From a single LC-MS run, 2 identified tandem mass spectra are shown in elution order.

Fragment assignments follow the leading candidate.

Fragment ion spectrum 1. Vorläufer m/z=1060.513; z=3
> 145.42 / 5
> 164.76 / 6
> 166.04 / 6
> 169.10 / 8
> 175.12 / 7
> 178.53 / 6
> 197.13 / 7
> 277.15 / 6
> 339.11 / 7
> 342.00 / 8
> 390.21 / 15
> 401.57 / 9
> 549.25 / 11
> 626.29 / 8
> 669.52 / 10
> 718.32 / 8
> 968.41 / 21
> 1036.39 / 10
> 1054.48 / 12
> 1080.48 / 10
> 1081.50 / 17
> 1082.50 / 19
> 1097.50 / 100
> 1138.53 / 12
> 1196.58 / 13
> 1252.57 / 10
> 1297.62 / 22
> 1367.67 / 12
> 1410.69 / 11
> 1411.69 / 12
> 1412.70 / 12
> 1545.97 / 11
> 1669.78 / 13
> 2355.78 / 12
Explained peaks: 169.10 is internal PA; 175.12 is y1; 197.13 is internal VP; 277.15 is internal YL; 390.21 is y3; 549.25 is y9^2; 718.32 is b6; 968.41 is b8; 1080.48 is y9-NH3; 1081.50 is b9; 1082.50 is b9 isotope; 1097.50 is y9; 1138.53 is b10; 1196.58 is y10; 1297.62 is y11; 1410.69 is y12; 1411.69 is y12 isotope; 1412.70 is y12 2nd isotope
Peptide: MRETAESYLGGTVSN(deam)AVITVPAYFNDSQR picked at isotope +2
ID confidence: good
Next best: MRETAESYLGGTVSNAVITVPAYFNDSQR picked at isotope +3 (speculative)
The 1 Da shift has two readings: isotope or deamidation.
Modified residues: deamidation on N15
Chemical formula: C137H213N37O48S
Source protein: Heat shock 70 kDa protein (MMYC01_202034, A0A175WDC7)
Species: Madurella mycetomatis
Order not fixed by the main ion series: M1-E6, S7-Y8, G11-V17, P21-D26, S27-Q28

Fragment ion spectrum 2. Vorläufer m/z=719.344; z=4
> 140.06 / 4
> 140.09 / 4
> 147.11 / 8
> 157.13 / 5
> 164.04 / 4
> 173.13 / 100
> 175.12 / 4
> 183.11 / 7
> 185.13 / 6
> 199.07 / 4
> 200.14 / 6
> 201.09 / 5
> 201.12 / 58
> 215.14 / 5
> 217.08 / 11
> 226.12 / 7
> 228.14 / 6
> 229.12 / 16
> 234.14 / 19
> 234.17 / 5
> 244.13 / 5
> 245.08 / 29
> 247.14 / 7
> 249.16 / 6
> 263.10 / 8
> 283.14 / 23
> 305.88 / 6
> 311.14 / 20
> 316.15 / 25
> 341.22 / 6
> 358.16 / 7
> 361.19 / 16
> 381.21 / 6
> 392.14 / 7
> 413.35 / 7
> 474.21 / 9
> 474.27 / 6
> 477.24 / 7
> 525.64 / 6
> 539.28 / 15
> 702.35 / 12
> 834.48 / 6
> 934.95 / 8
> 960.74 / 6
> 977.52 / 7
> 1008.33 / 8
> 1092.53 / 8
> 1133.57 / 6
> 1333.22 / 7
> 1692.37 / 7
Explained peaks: 147.11 is y1; 157.13 is internal IA-CO; 173.13 is a2; 183.11 is b2-H2O; 185.13 is internal IA; 201.09 is internal AE; 201.12 is b2; 217.08 is internal N(deam)E-CO; 229.12 is internal LD; 234.14 is y2; 244.13 is internal DK; 245.08 is internal N(deam)E; 263.10 is internal FN(deam); 283.14 is internal FY-CO; 311.14 is internal FY; 316.15 is b3; 358.16 is internal N(deam)EI; 381.21 is y3; 392.14 is internal FN(deam)E; 539.28 is y5; 702.35 is y6; 934.95 is y15^2; 977.52 is y8; 1092.53 is y9
Peptide: SLDLFN(deam)EIAEDKEQFDKFYSAFSK picked at isotope +2
ID confidence: good
Next best: none found
Modified residues: deamidation on N6
Chemical formula: C132H190N28O44
Source protein: Heat shock protein 90 (MMYC01_207924, A0A175VT02)
Species: Madurella mycetomatis
Order not fixed by the main ion series: S1-L2, L4-A9, E10-F15, K17-F18, S20-A21

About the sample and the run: The sample was sourced from Madurella mycetomatis. Madurella mycetomatis grain formation was studied in a Galleria mellonella larval infection model by transcriptomics. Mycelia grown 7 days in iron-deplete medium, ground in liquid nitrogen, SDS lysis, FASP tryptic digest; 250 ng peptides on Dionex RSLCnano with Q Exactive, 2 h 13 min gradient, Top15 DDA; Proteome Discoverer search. Sample details: strain: MM55; material: mycelia; treatment: iron limitation; time: 7 days; medium: iron-deplete yeast nitrogen base with glucose and glutamine, pH 6.5; extract: SDS lysate, FASP tryptic digest. The digest was prepared with trypsin. Setup: Q Exactive, HCD.